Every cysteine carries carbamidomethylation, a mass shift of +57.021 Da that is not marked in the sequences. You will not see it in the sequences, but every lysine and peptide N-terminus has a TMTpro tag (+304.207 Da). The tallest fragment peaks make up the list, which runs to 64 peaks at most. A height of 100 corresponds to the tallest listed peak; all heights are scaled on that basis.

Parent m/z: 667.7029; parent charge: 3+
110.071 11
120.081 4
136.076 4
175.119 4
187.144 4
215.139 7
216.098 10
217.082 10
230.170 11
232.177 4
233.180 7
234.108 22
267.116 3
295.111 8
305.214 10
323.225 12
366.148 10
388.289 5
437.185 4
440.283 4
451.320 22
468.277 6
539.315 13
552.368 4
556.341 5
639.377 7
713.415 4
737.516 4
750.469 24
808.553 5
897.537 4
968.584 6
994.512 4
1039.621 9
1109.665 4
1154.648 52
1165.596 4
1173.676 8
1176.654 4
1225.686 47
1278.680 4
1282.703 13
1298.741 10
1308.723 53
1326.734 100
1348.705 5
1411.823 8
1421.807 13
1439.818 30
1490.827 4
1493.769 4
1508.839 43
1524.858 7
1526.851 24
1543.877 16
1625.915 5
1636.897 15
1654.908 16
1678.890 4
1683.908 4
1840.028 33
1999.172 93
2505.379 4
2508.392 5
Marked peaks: 234.108 is y2 +TN, 737.516 is b1 +K, 808.553 is b2 +A, 968.584 is b3 +C, 1039.621 is b4 +A, 1154.648 is b5 +D, 1225.686 is b6 +A, 1326.734 is b7 +T, 1439.818 is b8 +L, 1526.851 is b9 +S, 1654.908 is b10 +Q, 216.098 is y2-18, 217.082 is y2-17, 1308.723 is b7-18, 1421.807 is b8-18, 1508.839 is b9-18, 1636.897 is b10-18, 1298.741 is a7, 1411.823 is a8, 187.144 is internal-TL-28, 215.139 is internal-TL, 305.214 is tag ion
Likeliest peptide: KACADATLSQITN (99%)
PTMs: only the fixed ones
Precursor error: +0.5 ppm
Intensity explained: 55%
Bonds covered: 11 of 12
Neutral mass: 2000.087 Da
Cleavage: one end was not made by the enzyme

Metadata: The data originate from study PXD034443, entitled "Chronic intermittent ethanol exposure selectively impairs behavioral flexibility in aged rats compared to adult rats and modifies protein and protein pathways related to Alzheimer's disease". This one is from Rattus norvegicus. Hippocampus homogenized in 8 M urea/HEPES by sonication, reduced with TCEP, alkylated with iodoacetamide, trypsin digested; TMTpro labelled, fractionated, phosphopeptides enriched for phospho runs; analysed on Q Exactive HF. Recorded for this sample: material: hippocampus; time: aged (70 weeks old at start); tmt mix: ethanol gavage and water gavage rats; fraction: 6. Enzyme: trypsin. MS/MS acquired on Q Exactive HF.